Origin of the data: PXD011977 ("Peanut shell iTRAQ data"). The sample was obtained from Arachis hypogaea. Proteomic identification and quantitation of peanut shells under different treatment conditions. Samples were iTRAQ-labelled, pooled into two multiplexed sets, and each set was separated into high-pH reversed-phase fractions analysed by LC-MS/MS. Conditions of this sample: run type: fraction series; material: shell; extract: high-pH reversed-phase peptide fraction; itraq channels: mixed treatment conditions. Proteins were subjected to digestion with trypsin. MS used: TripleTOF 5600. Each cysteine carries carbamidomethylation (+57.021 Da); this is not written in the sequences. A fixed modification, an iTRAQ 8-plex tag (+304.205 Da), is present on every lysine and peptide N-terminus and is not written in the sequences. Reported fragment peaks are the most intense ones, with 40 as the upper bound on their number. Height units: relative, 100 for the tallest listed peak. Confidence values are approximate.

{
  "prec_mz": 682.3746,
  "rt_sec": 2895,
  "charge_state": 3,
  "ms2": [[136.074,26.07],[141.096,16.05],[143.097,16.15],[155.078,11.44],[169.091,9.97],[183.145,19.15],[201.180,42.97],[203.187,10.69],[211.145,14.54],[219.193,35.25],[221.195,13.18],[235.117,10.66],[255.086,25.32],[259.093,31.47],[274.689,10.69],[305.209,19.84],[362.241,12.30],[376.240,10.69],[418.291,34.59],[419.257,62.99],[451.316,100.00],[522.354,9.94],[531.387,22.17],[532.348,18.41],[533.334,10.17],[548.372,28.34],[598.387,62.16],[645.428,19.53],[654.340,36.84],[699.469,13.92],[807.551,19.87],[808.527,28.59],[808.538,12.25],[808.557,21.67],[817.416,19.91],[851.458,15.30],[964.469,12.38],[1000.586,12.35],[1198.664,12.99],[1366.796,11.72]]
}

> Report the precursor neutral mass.
First m/z − 1.00728, then × 3: 2044.102 Da.

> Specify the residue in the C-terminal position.
Lysine, written K.

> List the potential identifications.
1) FSDYFDSAPIFK (confidence 99%)

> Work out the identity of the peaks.
ion	m/z
Imm-Y	136.074
y1	451.316
y2	598.387
b3	654.340
y4	808.527
b4	817.416
b5	964.469

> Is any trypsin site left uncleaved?
Zero missed sites.

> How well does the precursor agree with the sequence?
+12.3 ppm, based on a calculated m/z of 682.3662.

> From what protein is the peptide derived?
RNA helicase (Ahy_A10g047825, A0A445B3K7), residues 155 to 166.

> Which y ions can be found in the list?
y1, y2 and y4.